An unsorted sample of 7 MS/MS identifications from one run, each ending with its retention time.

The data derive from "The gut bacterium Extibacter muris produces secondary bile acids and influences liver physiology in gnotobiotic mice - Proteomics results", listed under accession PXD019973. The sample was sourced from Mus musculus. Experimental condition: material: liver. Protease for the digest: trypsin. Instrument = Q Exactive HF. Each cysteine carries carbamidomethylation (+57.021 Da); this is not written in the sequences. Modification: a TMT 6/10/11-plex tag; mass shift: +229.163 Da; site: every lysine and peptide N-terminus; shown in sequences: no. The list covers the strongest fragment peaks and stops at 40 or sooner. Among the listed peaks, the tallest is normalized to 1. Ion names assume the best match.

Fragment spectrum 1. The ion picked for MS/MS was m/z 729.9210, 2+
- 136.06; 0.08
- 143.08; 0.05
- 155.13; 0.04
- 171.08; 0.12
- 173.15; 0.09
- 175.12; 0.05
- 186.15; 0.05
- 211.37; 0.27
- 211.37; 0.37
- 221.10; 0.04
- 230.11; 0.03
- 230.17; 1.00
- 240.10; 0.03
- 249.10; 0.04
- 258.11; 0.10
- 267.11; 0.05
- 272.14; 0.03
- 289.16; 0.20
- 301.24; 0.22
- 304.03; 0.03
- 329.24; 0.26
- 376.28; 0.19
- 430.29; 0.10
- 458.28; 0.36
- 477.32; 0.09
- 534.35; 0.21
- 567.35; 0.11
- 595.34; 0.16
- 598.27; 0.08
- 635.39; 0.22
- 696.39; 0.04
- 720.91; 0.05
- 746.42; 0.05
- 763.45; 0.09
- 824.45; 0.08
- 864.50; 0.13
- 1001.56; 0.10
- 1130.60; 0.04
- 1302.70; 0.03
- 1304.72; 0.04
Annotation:
376.28	y1 +K
477.32	y2 +T
534.35	y3 +G
635.39	y4 +T
763.45	y5 +Q
864.50	y6 +T
1001.56	y7 +H
1130.60	y8 +E
329.24	b1 +V
458.28	b2 +E
595.34	b3 +H
696.39	b4 +T
824.45	b5 +Q
746.42	y5-NH3
301.24	a1
430.29	a2
567.35	a3
720.91	parent-H2O²⁺
230.11	internal TQ
249.10	internal EH-H2O
267.11	internal EH
230.17	tag ion
Putative IDs:
1) VEHTQTGTK | 99%
RT (min): 22.9

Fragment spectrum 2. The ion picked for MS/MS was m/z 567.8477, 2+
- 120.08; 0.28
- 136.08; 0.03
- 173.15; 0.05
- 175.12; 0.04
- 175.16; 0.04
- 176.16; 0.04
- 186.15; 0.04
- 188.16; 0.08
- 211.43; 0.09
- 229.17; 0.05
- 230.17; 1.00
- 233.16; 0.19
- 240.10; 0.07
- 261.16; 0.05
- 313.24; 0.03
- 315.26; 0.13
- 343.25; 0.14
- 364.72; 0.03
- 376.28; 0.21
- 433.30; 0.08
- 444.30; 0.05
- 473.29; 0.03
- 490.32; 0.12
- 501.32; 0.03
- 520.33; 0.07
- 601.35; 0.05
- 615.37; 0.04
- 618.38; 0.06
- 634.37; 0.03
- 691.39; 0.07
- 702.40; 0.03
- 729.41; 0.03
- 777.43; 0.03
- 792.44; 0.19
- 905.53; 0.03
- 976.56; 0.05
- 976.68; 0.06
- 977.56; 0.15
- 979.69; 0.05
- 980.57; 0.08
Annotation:
376.28	y1 +K
433.30	y2 +G
520.33	y3 +S
634.37	y4 +N
691.39	y5 +G
792.44	y6 +T
343.25	b1 +I
444.30	b2 +T
501.32	b3 +G
615.37	b4 +N
702.40	b5 +S
315.26	a1
230.17	tag ion
Putative IDs:
1) ITGNSGK | 99%
RT (min): 34.2

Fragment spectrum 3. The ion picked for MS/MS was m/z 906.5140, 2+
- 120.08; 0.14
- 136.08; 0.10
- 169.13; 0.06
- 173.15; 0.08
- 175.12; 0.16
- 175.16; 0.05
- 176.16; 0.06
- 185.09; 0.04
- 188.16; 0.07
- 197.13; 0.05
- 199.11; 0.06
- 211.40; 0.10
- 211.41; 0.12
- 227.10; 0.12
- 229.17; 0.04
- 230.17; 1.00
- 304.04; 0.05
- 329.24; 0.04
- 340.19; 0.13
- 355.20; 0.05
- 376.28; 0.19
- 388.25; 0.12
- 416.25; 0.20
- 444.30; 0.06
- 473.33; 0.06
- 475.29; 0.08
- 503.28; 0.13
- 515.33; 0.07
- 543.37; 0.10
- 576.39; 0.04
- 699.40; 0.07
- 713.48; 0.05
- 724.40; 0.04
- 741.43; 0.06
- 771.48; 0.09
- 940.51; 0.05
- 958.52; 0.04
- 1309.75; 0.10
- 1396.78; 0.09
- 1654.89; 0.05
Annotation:
175.12	y1 +R
515.33	y4 +LVQ
741.43	y6 +PE
1309.75	y12
1396.78	y13 +S
416.25	b1 +W
503.28	b2 +S
699.40	b4 +PV
958.52	b7 +AST
724.40	y6-NH3
940.51	b7-H2O
388.25	a1
475.29	a2
340.19	internal LPE
355.20	internal SPVA
230.17	tag ion
Putative IDs:
1) WSPVASTLPELVQR | 99%
RT (min): 90.0

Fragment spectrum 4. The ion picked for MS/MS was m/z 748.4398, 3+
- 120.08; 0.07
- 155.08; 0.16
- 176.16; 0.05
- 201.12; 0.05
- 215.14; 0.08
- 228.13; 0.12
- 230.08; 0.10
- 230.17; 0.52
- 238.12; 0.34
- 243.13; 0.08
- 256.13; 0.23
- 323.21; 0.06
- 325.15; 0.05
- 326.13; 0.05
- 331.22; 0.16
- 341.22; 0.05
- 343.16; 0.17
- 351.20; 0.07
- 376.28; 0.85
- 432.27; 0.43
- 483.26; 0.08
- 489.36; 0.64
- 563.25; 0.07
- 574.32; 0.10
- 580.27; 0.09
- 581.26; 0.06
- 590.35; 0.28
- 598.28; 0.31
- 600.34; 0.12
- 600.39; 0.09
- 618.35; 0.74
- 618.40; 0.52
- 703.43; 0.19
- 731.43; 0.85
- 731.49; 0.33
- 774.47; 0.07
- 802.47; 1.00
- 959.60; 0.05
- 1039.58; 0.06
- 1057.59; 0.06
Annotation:
376.28	y1 +K
489.36	y2 +L
618.40	y3 +E
731.49	y4 +L
959.60	y6 +DL
331.22	b1 +T
432.27	b2 +T
618.35	b3 +W
731.43	b4 +I
802.47	b5 +A
1057.59	b8 +PGT
600.39	y3-H2O
600.34	b3-H2O
1039.58	b8-H2O
590.35	a3
703.43	a4
774.47	a5
155.08	internal PG
215.14	internal TL
228.13	internal LN
230.08	internal ND
238.12	internal PGT-H2O
243.13	internal LE
256.13	internal PGT
343.16	internal LND
483.26	internal PGTLN
598.28	internal PGTLND
230.17	tag ion
Putative IDs:
1) TTWIAPGTLNDLLELK | 99%
RT (min): 109.8

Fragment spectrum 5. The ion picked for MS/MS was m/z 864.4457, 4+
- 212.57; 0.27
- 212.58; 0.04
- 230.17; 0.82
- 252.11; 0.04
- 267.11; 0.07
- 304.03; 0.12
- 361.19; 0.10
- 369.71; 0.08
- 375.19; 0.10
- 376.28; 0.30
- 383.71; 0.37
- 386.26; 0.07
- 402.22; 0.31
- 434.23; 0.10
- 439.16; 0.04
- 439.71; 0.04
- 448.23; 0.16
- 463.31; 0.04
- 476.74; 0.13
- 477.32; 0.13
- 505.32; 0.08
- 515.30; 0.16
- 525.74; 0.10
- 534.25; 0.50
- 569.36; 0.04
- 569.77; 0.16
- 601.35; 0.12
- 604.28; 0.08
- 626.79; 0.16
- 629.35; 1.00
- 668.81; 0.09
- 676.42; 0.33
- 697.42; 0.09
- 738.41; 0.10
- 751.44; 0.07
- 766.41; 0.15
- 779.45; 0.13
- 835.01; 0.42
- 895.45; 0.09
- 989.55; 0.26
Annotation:
376.28	y1 +K
477.32	y2 +T
676.42	y4 +AQ
989.55	y7 +PTD
779.45	y11²⁺
402.22	b2 +GD
515.30	b3 +L
629.35	b4 +N
766.41	b5 +H
383.71	b5²⁺
895.45	b6 +E
448.23	b6²⁺
476.74	b7²⁺ +G
534.25	b8²⁺ +D
569.77	b9²⁺ +A
626.79	b10²⁺ +N
375.19	b5-NH3²⁺
439.71	b6-NH3²⁺
525.74	b8-NH3²⁺
601.35	a4
738.41	a5
252.11	internal NH
267.11	internal HE
439.16	internal HEGD
569.36	internal GGPK
230.17	tag ion
Putative IDs:
1) GDLNHEGDANTSGTGLEGGPKPTDAQTK | 99%
RT (min): 48.8

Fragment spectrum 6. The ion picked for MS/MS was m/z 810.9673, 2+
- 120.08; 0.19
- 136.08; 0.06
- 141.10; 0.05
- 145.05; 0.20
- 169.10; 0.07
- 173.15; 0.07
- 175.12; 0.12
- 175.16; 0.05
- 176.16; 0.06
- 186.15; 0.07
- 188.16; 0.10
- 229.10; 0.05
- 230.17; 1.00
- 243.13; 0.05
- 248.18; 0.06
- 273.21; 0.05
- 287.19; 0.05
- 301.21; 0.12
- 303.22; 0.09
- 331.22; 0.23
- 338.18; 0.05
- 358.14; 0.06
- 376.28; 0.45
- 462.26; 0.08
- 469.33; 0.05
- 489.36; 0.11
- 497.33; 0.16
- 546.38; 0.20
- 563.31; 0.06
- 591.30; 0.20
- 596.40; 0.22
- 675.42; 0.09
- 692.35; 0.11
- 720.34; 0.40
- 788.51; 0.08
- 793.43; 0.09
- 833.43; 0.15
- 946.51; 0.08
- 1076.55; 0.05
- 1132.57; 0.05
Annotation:
376.28	y1 +K
489.36	y2 +L
546.38	y3 +G
675.42	y4 +E
788.51	y5 +L
331.22	b1 +T
462.26	b2 +M
591.30	b3 +E
720.34	b4 +E
833.43	b5 +I
946.51	b6 +L
1132.57	b8 +EG
303.22	a1
563.31	a3
692.35	a4
243.13	internal EI
230.17	tag ion
Putative IDs:
1) TMEEILEGLK | 99%
RT (min): 97.6

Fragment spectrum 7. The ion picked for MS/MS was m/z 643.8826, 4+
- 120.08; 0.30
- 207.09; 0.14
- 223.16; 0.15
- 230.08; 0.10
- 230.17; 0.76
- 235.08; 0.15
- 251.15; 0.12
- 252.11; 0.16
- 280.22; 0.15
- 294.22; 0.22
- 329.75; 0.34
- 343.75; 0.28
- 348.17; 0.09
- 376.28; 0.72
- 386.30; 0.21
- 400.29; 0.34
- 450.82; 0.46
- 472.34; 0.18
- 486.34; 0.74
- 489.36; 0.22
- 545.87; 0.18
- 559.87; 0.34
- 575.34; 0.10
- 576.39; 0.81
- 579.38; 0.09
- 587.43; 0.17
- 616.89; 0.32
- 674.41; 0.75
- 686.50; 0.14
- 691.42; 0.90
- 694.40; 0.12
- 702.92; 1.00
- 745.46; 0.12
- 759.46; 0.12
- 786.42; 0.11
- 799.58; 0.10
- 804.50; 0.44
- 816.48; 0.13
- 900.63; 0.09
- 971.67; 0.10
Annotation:
376.28	y1 +K
489.36	y2 +L
576.39	y3 +S
691.42	y4 +D
804.50	y5 +L
587.43	b1 +K
294.22	b1²⁺
686.50	b2 +V
343.75	b2²⁺
799.58	b3 +I
400.29	b3²⁺
900.63	b4 +T
450.82	b4²⁺
971.67	b5 +A
486.34	b5²⁺
559.87	b6²⁺ +F
616.89	b7²⁺ +N
674.41	b8²⁺ +D
702.92	b9²⁺ +G
759.46	b10²⁺ +L
816.48	b11²⁺ +N
694.40	b9-NH3²⁺
223.16	internal HL-CO
230.08	internal ND
251.15	internal HL
252.11	internal NH
120.08	Imm-F
230.17	tag ion
Putative IDs:
1) KVITAFNDGLNHLDSLK | 99%
RT (min): 85.3